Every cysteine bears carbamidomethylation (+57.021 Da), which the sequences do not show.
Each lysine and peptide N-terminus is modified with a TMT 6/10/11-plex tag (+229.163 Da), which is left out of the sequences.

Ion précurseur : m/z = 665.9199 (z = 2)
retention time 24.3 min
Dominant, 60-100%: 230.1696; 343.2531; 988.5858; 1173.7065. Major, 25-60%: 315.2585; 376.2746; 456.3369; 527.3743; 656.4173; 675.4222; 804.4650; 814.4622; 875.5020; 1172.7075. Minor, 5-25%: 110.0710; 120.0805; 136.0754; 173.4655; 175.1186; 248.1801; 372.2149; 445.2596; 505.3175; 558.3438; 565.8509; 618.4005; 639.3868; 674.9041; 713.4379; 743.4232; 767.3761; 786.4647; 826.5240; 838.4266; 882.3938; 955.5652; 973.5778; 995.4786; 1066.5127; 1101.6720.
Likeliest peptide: ILAEGLEK, confident, 99%
Mods: only the fixed ones | Calculated monoisotopic mass: 1329.8273 Da | Precursor error: -1.6 ppm | Intensity explained: 59% | Backbone bonds with an ion: 7 of 7
Annotation: 376.27 is y1+, 505.32 is y2+, 618.40 is y3+, 675.42 is y4+, 804.47 is y5+, 875.50 is y6+, 988.59 is y7+, 343.25 is b1+, 456.34 is b2+, 527.37 is b3+, 656.42 is b4+, 713.44 is b5+, 826.52 is b6+, 955.57 is b7+, 315.26 is a1+, 230.17 is whole tag
Apparently also in the isolation window: SGALQGAIAIDYAQETR (3+), giving 175.12 is y1+, 445.26 is b3+, 558.34 is b4+, 743.42 is b6+, 814.46 is b7+, 882.39 is y7+, 995.48 is y8+, 1066.51 is y9+

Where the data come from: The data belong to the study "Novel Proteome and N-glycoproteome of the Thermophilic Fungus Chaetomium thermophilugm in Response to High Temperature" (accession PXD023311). Source species: Thermochaetoides thermophila. Conditions of this sample: strain: CGMCC 3.17990; material: mycelium; medium: CCM medium; time: 3 days growth; temperature: 30, 50 and 55 °C mixed in one TMT set; fraction: 1. Cleavage enzyme: trypsin. The instrument was Q Exactive Plus, and the fragmentation method was HCD.